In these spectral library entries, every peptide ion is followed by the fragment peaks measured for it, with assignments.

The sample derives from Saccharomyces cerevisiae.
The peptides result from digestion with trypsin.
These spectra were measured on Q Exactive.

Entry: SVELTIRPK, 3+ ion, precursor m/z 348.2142
(74.060, 10.71) (y(1)²⁺)
(84.045, 9.77) (immonium E-H2O)
(84.081, 22.31) (immonium K-NH3)
(86.097, 100.00) (immonium L/I)
(87.056, 11.37)
(101.071, 15.05)
(102.055, 6.63) (immonium E)
(110.071, 7.70)
(114.091, 9.80)
(120.081, 20.14)
(129.066, 8.51)
(129.102, 17.57) (y(1)-H2O)
(130.086, 7.61) (y(1)-NH3)
(136.075, 9.00)
(143.118, 5.86)
(147.112, 10.92) (y(1))
(157.134, 6.04)
(159.112, 90.43) (a(2))
(169.085, 19.65)
(175.118, 8.40)
(183.112, 8.33)
(187.107, 7.95) (b(2))
(187.143, 7.06) (internal-LT-CO)
(197.128, 17.92) (internal-LT-H2O)
(201.122, 7.03)
(215.139, 33.69) (internal-LT)
(244.165, 9.36) (y(2))
(272.169, 5.49)
(294.664, 8.40)
(307.702, 8.15) (y(5)²⁺)
(330.185, 5.73)
(400.266, 18.05) (y(3))
(401.220, 10.23)
(419.759, 9.03) (y(7)-H2O²⁺)
(451.269, 9.67)
(486.302, 5.39)
(513.350, 15.32) (y(4))
(588.323, 7.46)
(614.397, 40.75) (y(5))
(727.475, 7.12) (y(6))
Confidence: 99%

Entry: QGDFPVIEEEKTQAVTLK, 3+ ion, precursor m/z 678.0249
(147.112, 33.15) (y(1))
(169.133, 45.19) (internal-PV-CO)
(175.118, 18.08)
(185.091, 13.65)
(197.127, 47.73) (internal-PV)
(203.101, 14.18)
(249.096, 15.99)
(260.196, 22.75) (y(2))
(283.103, 20.20) (b(3)-H2O)
(284.086, 17.76) (b(3)-NH3)
(319.138, 23.21)
(352.130, 15.71)
(361.241, 27.66) (y(3))
(403.160, 18.64)
(431.155, 14.58) (b(4)-NH3)
(439.252, 13.60) (internal-PVIE)
(626.292, 33.45) (b(6)-H2O)
(629.335, 19.57) (y(11)-H2O²⁺)
(638.337, 17.14) (y(11)²⁺)
(652.359, 15.84)
(653.367, 27.78)
(672.019, 14.37) (precursor-H2O³⁺)
(687.364, 100.00)
(694.882, 41.75) (y(12)²⁺)
(706.493, 15.11)
(739.375, 17.16) (b(7)-H2O)
(744.415, 17.79) (y(13)²⁺)
(760.452, 40.99) (y(7))
(792.944, 49.39) (y(14)²⁺)
(800.453, 21.26)
(888.548, 22.06) (y(8))
(920.401, 17.79)
(940.503, 17.55)
(1004.502, 23.13)
(1017.589, 14.12) (y(9))
(1110.515, 13.18)
(1146.630, 15.30) (y(10))
(1151.567, 16.94)
(1275.679, 28.22) (y(11))
(1388.755, 14.43) (y(12))
Confidence: 99%

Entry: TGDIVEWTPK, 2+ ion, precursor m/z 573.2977
(84.045, 18.73) (immonium E-H2O)
(84.081, 22.77) (immonium K-NH3)
(86.097, 100.00) (immonium L/I)
(87.056, 4.60)
(97.487, 8.20)
(102.055, 7.25) (immonium E)
(104.053, 6.45)
(110.072, 8.06)
(120.081, 24.26)
(129.102, 34.86) (y(1)-H2O)
(130.086, 5.48) (y(1)-NH3)
(131.081, 4.79) (a(2))
(136.075, 44.60)
(147.112, 18.53) (y(1))
(157.133, 8.72)
(159.076, 17.68) (b(2))
(169.133, 4.61)
(175.118, 5.49)
(199.179, 5.26)
(201.123, 19.47)
(233.094, 7.85)
(242.113, 16.00)
(244.164, 40.21) (y(2))
(261.090, 7.81)
(274.102, 73.00) (b(3))
(279.097, 6.18)
(345.212, 9.44) (y(3))
(490.299, 5.44)
(498.230, 5.33)
(516.246, 6.86) (internal-VEWT)
(659.275, 5.77)
(660.336, 8.83) (y(5))
(712.337, 5.60)
(759.395, 39.33) (y(6))
(772.365, 7.56)
(863.681, 5.82)
(872.477, 5.99) (y(7))
(885.462, 5.83)
(942.480, 15.80)
(995.315, 6.05)
Confidence: 99%

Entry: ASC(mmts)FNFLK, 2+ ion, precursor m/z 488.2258
(70.066, 87.11)
(72.081, 29.58)
(83.061, 15.32)
(84.081, 20.76) (immonium K-NH3)
(86.060, 5.22)
(86.097, 100.00) (immonium L/I)
(113.071, 19.98)
(120.081, 48.75) (immonium F)
(122.009, 27.00)
(129.102, 35.92) (y(1)-H2O)
(130.086, 13.47) (y(1)-NH3)
(131.081, 44.91) (a(2))
(133.086, 6.77)
(136.076, 20.33)
(147.112, 28.49) (y(1))
(159.076, 30.55) (b(2))
(169.133, 48.94)
(175.118, 21.84)
(197.127, 8.27)
(199.179, 6.28)
(209.041, 6.49) (internal-SC(mmts)-CO)
(237.035, 5.68) (internal-SC(mmts))
(260.196, 19.47) (y(2))
(261.158, 6.24) (y(4)²⁺)
(262.118, 7.43) (internal-FN)
(268.165, 6.10)
(269.077, 5.78)
(317.217, 5.34)
(407.263, 8.65) (y(3))
(409.190, 8.52) (y(6)²⁺)
(411.114, 12.85) (internal-C(mmts)FN)
(430.304, 5.85)
(521.310, 13.88) (y(4))
(530.187, 5.66)
(558.180, 6.31) (internal-C(mmts)FNF)
(593.357, 5.28)
(668.370, 7.92) (y(5))
(777.483, 22.78)
(817.368, 14.57) (y(6))
(904.403, 7.20) (y(7))
Confidence: 99%

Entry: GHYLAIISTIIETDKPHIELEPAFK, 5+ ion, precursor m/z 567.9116
(195.088, 24.77) (b(2))
(199.180, 25.27) (internal-II-CO)
(215.138, 13.17) (internal-TI)
(226.118, 14.59)
(227.176, 5.03) (internal-II)
(238.155, 6.43)
(243.133, 6.92) (internal-IE)
(244.128, 8.58) (internal-DK)
(265.113, 4.96)
(266.149, 5.86)
(284.160, 41.04) (internal-IST-H2O)
(294.180, 15.89) (y(2))
(302.171, 15.52) (internal-IST)
(358.149, 34.33) (b(3))
(418.203, 6.12)
(462.269, 53.32) (y(4))
(471.233, 23.63) (b(4))
(514.277, 16.31) (a(5))
(542.270, 98.63) (b(5))
(565.266, 13.35)
(588.299, 7.94)
(591.311, 5.31) (y(5))
(610.337, 5.19)
(627.356, 8.00) (a(6))
(628.372, 4.64)
(654.869, 5.47) (y(11)²⁺)
(655.353, 100.00) (b(6))
(719.366, 7.98) (internal-PHIELE)
(762.901, 5.69) (y(13)²⁺)
(763.409, 6.92) (y(13)²⁺ M+1)
(793.387, 17.03)
(821.412, 5.24)
(827.425, 30.74) (y(14)²⁺)
(833.432, 15.11) (y(7))
(883.970, 22.12) (y(15)²⁺)
(892.448, 6.64)
(946.518, 5.22) (y(8))
(1005.535, 6.06)
(1180.633, 36.65) (y(10))
(1305.669, 5.30)
Confidence: 99%